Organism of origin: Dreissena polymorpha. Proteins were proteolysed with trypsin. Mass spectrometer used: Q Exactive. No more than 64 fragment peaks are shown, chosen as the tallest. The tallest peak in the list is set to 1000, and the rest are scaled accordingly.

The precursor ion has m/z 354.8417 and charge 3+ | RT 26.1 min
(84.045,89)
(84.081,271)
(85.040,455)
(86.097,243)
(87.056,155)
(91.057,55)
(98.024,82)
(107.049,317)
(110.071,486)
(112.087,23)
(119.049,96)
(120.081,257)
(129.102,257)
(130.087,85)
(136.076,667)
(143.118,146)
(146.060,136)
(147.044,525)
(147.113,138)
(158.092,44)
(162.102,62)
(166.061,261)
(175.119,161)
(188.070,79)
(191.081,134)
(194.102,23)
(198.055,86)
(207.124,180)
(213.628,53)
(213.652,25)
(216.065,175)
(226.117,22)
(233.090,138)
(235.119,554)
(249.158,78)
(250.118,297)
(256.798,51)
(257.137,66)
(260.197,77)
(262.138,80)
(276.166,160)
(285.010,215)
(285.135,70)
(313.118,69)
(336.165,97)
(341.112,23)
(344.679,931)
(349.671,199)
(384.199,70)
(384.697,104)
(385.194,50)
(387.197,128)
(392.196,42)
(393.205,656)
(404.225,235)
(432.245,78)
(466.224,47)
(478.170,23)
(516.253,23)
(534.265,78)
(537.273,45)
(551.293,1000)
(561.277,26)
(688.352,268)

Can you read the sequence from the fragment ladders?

Charge 3+ and m/z 354.8417 put the neutral mass of the precursor at 1061.503 Da.

Start at 19.018 (water plus a proton) and follow the y series from the C-terminus:
y1 175.119: +156.101 = R
y2 276.166: +101.047 = T
y3 404.225: +128.059 = Q
y4 551.293: +147.068 = F
y5 688.352: +137.059 = H
Between the last y ion and the whole peptide (MH+): 374.16 = an unread stretch

What the steps support is <gap 374.16>HFQTR; they leave the rest open.

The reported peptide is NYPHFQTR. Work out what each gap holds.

Gap 374.16 -> NYP (374.159)
Its calculated mass is 1061.504 Da, and the precursor gives 1061.503.

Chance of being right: 99%
Matched peaks: 84.045 = imm Q-NH3, 87.056 = a1, 110.071 = imm H, 112.087 = imm R-NH3, 120.081 = imm F, 136.076 = imm Y, 158.092 = y1-NH3, 175.119 = y1, 194.102 = y3-NH3 2+, 207.124 = int PH-CO, 235.119 = int PH, 250.118 = a2, 257.137 = int HF-CO, 276.166 = y2, 285.135 = int HF, 336.165 = y5-NH3 2+, 344.679 = y5 2+, 384.199 = y6-H2O 2+, 387.197 = y3-NH3, 393.205 = y6 2+, 404.225 = y3, 466.224 = y7-NH3 2+, 534.265 = y4-NH3, 551.293 = y4, 688.352 = y5